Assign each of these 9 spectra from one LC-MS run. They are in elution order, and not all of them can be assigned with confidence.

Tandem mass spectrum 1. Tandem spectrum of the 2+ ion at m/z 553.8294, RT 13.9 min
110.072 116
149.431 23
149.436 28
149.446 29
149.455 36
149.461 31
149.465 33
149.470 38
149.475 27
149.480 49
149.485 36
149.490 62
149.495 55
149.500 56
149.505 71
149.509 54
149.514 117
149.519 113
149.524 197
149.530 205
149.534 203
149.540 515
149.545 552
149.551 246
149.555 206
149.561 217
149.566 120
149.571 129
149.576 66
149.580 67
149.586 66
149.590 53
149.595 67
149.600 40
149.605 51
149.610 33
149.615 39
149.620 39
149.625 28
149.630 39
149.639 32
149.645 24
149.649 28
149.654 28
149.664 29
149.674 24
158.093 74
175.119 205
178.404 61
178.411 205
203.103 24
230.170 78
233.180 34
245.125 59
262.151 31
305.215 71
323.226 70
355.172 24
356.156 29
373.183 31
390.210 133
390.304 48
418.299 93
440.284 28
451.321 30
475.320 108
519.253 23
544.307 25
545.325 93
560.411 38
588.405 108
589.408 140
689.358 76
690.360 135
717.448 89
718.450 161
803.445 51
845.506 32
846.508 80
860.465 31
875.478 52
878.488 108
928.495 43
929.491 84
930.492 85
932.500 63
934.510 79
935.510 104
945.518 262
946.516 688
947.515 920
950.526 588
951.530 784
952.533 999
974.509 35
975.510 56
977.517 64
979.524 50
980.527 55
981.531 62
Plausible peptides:
* [+304.2071]-LGIEQSR 85%
Calculated mass: 1105.6416 Da
Error: +2.4 ppm
Order taken from the database: none
Annotated peaks: y1-NH3 158.093, y1 175.119, y2-NH3 245.125, y2 262.151, cleaved tag 305.215, y3-NH3 373.183, y3 390.210, a1 390.304, b1 418.299, b2 475.320, y4 519.253, a3 560.411, b3 588.405, y6 689.358, b4 717.448, b5 845.506

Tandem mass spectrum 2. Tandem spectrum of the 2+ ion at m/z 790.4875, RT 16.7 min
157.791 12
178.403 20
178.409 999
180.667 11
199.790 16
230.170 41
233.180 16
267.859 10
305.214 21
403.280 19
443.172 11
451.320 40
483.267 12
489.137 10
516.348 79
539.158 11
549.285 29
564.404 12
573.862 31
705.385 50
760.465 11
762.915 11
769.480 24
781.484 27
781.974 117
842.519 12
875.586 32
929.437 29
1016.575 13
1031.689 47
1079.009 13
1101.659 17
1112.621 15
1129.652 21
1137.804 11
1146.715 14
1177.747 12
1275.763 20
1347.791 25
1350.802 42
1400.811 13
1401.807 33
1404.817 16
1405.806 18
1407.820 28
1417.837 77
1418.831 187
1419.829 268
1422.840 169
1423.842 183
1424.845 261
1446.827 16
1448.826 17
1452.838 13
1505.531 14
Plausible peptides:
* [+304.2071]-EDRTPLIK[+304.2071] 55%
Annotated peaks: cleaved tag 305.214, y1 451.320, y6(2+) 516.348, b2 549.285, y2 564.404, y7(2+) 573.862, b3 705.385, precursor-H2O(2+) 781.484, precursor-NH3(2+) 781.974, y5 875.586, b6 1016.575, y6 1031.689, a7 1101.659, b7-NH3 1112.621, b7 1129.652, y7 1146.715

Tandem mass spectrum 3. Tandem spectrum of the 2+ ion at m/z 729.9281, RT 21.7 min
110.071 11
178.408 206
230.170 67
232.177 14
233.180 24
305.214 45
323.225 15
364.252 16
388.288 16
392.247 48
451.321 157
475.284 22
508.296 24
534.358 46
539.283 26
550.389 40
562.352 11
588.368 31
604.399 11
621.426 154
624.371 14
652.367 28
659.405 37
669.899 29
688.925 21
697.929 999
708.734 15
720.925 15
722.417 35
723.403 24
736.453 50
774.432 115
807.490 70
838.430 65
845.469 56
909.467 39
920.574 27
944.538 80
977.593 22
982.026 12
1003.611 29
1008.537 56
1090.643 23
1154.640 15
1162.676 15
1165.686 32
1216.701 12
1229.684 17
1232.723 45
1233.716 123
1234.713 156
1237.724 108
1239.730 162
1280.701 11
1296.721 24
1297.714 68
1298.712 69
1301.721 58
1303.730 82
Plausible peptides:
* [+304.2071]-SM[+15.9949]IADAVK[+304.2071] 99%
Calculated mass: 1457.8409 Da
Error: +0.5 ppm
Order taken from the database: none
Annotated peaks: cleaved tag 305.214, a1 364.252, b1 392.247, y1 451.321, b2-CH4SO 475.284, b2 539.283, y2 550.389, b3-CH4SO 588.368, y3-NH3 604.399, y3 621.426, a3 624.371, b3 652.367, b4-CH4SO 659.405, precursor-CH4SO(2+) 697.929, precursor-H2O(2+) 720.925, b4 723.403, y4 736.453, b5-CH4SO 774.432, y5 807.490, b5 838.430, b6-CH4SO 845.469, b6 909.467, y6 920.574, b7-CH4SO 944.538, y7-CH4SO 1003.611, b7 1008.537

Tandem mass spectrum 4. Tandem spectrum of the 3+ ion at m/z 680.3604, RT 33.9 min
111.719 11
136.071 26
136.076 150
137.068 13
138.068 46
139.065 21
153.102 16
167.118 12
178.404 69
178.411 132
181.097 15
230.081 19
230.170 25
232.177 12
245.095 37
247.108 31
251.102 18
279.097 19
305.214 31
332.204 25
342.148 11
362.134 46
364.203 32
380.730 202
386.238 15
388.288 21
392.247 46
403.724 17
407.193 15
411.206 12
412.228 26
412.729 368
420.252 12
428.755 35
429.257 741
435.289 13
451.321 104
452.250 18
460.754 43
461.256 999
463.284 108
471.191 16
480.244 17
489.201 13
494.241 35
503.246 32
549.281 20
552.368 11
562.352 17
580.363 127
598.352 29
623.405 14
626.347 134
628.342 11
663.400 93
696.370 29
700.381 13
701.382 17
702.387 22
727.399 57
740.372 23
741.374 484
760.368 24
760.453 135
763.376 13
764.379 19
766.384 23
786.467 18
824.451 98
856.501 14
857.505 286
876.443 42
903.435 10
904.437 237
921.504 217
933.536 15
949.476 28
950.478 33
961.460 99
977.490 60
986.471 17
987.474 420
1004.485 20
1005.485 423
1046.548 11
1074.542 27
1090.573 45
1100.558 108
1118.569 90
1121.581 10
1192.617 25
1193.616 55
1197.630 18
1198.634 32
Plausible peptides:
* [+304.2071]-SAYDYTIPPM[+15.9949]EK[+304.2071] 99%
Calculated mass: 2038.0578 Da
Error: +0.8 ppm
Order taken from the database: none
Annotated peaks: immonium Y 136.076, internal PM[+15.9949] 245.095, internal YD-CO 251.102, internal YD 279.097, cleaved tag 305.214, y3-CH4SO(2+) 332.204, internal PPM[+15.9949] 342.148, y3(2+) 364.203, y4-CH4SO(2+) 380.730, b1 392.247, y4-H2O(2+) 403.724, y4(2+) 412.729, y5-CH4SO(2+) 429.257, a2 435.289, y1 451.321, y5-H2O(2+) 452.250, y5(2+) 461.256, b2 463.284, internal PPM[+15.9949]E 471.191, y2-H2O 562.352, y2 580.363, a3 598.352, b3 626.347, y3-CH4SO 663.400, y3 727.399, b4 741.374, y4-CH4SO 760.453, y4 824.451, y5-CH4SO 857.505, a5 876.443, b5 904.437, y5 921.504, a6 977.490, b6-H2O 987.474, b6 1005.485, a7 1090.573, b7-H2O 1100.558, b7 1118.569

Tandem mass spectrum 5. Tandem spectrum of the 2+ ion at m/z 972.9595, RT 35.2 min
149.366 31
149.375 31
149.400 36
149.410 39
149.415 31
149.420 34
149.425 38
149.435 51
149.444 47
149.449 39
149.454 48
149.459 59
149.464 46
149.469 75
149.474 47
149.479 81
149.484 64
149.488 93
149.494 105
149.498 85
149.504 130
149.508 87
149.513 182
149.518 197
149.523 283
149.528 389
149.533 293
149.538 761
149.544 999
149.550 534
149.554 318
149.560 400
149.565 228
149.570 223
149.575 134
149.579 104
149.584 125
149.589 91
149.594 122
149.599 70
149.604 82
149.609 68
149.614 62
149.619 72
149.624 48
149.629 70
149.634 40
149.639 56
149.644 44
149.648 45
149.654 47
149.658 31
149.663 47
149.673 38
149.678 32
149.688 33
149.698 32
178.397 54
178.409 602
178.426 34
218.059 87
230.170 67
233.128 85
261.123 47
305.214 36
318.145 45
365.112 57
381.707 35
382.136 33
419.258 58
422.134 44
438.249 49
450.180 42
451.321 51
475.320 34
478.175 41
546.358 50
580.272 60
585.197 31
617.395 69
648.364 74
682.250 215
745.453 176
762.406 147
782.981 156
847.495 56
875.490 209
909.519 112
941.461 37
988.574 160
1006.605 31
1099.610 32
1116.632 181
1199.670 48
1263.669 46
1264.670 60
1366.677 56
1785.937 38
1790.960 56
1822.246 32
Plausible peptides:
* [+304.2071]-NTQNLLQM[+15.9949]PYGC[+57.0215]GE 90%
Calculated mass: 1943.9042 Da
Error: +0.1 ppm
Order taken from the database: T2-Q3, C12-E14
Annotated peaks: cleaved tag 305.214, y3 365.112, b1 419.258, y4 422.134, y5 585.197, b3 648.364, y6 682.250, b4 762.406, a5 847.495, b5 875.490, b6 988.574, b7-NH3 1099.610, b7 1116.632, b8-CH4SO 1199.670, b8 1263.669, b8 isotope 1264.670

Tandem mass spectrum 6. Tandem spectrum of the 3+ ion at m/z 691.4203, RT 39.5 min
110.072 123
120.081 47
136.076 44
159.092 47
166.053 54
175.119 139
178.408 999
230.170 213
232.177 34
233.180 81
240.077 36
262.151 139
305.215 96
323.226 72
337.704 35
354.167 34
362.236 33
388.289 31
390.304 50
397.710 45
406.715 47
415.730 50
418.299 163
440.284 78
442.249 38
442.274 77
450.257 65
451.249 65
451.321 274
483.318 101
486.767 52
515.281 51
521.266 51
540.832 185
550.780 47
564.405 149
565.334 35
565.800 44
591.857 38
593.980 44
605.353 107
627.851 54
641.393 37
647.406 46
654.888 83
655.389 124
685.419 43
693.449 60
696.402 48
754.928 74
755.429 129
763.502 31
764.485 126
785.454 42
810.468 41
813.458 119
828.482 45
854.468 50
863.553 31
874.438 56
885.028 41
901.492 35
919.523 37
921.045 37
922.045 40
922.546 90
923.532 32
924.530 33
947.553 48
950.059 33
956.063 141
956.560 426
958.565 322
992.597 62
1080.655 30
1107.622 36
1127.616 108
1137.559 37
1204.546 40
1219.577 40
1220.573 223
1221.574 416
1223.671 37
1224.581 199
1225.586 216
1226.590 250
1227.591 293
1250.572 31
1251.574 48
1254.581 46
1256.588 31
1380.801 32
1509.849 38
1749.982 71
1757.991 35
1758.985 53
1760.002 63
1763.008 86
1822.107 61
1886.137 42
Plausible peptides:
* [+304.2071]-LK[+304.2071]DDEVAQ[+0.9840]LK[+304.2071] 99%
Calculated mass: 2071.2347 Da
Error: +2.1 ppm
Order taken from the database: K2-D3
Annotated peaks: cleaved tag 305.215, a1 390.304, b1 418.299, y1 451.321, b3(2+) 483.318, b4(2+) 540.832, y2 564.405, b5(2+) 605.353, b6(2+) 654.888, b6(2+) isotope 655.389, precursor-H2O(3+) 685.419, y3 693.449, b8(2+) 754.928, b8(2+) isotope 755.429, y4 764.485, y5 863.553, y6 992.597, b4 1080.655, y7 1107.622

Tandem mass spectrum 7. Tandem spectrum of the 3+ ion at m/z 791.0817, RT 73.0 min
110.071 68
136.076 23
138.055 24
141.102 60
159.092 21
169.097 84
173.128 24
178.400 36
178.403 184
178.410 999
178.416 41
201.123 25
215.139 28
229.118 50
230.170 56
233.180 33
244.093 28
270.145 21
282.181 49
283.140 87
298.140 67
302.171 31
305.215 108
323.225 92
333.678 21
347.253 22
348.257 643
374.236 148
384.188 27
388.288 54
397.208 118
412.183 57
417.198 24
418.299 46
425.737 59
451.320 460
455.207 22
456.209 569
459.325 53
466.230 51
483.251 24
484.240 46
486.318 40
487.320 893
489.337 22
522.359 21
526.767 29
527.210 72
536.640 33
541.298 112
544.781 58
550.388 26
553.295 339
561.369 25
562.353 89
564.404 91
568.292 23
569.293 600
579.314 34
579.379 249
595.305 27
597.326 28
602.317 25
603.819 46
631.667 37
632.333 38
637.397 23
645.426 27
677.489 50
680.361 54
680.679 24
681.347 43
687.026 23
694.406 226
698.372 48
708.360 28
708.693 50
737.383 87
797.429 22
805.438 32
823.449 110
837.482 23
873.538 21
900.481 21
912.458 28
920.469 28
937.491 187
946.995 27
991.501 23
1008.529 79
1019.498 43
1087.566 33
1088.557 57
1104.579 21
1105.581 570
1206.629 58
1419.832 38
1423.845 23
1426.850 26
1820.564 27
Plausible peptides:
* [+304.2071]-C[+47.9847]IPALDSLTPANEDQK[+304.2071] 90%
Calculated mass: 2370.2234 Da
Error: -0.0 ppm
Order taken from the database: P3-A4, L5-L8
Annotated peaks: internal PA-CO 141.102, internal PA 169.097, internal SL-CO 173.128, internal SL 201.123, internal LT 215.139, internal LD 229.118, internal NE 244.093, internal TPA 270.145, internal IPA 282.181, internal PAN 283.140, internal SLT 302.171, cleaved tag 305.215, internal TPAN 384.188, internal PALD 397.208, internal PANE 412.183, internal DSLT 417.198, y1 451.320, b1 456.209, internal PALDS 484.240, internal PANED 527.210, a2 541.298, y7-NH3(2+) 544.781, y7(2+) 553.295, y2-H2O 561.369, y2-NH3 562.353, b2 569.293, y2 579.379, y8-NH3(2+) 595.305, internal PALDSL 597.326, y8(2+) 603.819, y3 694.406, b4 737.383, y4-H2O 805.438, y4 823.449, y5-NH3 920.469, y5 937.491, y6-NH3 991.501, y6 1008.529, y7-H2O 1087.566, y7-NH3 1088.557, y7 1105.581, y8 1206.629

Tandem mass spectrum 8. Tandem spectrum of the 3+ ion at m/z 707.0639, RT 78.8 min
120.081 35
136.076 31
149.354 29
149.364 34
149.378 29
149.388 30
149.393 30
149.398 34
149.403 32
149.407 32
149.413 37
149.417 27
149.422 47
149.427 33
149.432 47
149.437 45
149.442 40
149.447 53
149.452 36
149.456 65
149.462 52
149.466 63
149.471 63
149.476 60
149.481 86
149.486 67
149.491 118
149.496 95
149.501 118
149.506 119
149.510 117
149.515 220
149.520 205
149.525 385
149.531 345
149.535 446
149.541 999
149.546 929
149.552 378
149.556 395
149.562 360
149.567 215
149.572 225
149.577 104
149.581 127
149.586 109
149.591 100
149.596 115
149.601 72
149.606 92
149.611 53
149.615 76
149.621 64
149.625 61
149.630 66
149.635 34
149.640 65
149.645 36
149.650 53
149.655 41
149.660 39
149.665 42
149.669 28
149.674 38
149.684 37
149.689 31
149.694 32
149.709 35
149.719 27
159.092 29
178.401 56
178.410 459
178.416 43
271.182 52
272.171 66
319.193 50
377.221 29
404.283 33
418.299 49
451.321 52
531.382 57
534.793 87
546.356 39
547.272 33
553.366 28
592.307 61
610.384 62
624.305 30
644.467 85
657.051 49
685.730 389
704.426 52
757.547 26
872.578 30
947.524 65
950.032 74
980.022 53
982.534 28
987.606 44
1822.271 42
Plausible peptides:
* [+304.2071]-LLILDDSVEM[+15.9949]EIRPR 60%
Annotated peaks: y4(2+) 271.182, y2 272.171, b1 418.299, b2 531.382, y10-CH4SO(2+) 592.307, y10(2+) 624.305, b3 644.467, precursor-CH4SO(3+) 685.730, b4 757.547, b5 872.578, b6 987.606

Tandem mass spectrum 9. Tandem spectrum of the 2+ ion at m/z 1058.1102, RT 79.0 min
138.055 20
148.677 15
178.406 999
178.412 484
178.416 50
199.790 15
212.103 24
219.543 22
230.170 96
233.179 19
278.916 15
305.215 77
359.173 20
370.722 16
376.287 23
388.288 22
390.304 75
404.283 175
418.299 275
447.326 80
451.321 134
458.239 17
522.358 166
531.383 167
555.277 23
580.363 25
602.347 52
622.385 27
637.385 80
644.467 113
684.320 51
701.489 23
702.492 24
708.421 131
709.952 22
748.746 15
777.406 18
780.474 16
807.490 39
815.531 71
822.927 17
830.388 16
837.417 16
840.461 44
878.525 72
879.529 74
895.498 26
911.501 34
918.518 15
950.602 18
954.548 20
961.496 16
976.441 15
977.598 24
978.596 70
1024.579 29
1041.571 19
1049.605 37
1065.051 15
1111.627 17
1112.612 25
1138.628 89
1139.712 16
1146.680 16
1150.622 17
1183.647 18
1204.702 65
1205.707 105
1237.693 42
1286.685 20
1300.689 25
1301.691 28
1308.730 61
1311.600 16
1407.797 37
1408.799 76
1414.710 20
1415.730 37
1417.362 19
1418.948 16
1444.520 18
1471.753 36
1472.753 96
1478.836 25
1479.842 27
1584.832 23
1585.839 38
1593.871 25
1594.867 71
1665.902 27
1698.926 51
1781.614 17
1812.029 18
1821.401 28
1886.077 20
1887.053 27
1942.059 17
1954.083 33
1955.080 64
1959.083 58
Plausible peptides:
* [+304.2071]-ILLGNYC[+57.0215]VAVADAK[+304.2071] 99%
Calculated mass: 2114.2055 Da
Error: +0.2 ppm
Order taken from the database: none
Annotated peaks: cleaved tag 305.215, a1 390.304, b1 418.299, y1 451.321, y2 522.358, b2 531.383, y3 637.385, b3 644.467, b4 701.489, y4 708.421, y5 807.490, b5 815.531, y13-H2O(2+) 840.461, y6 878.525, y6 isotope 879.529, a6 950.602, y7 977.598, b6 978.596, precursor-NH3(2+) 1049.605, b7 1138.628, b8 1237.693, y9 1300.689, y9 isotope 1301.691, b9 1308.730, b10 1407.797, y11 1471.753, b11 1478.836, b11 isotope 1479.842, y12 1584.832, y12 isotope 1585.839, b12 1593.871

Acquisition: Sample organism: Homo sapiens. Conditions of this sample: strain: HCT116; material: cell lysate; extract: soluble fraction after 48-58 °C heat gradient; multiplexed treatments: water control, O-acetyl-ADP-ribose, ADP-ribose, nicotinamide, NAD, AMP (1 mM each). Proteolytic enzyme: trypsin. Acquisition details: instrument Orbitrap Fusion Lumos, fragmentation HCD.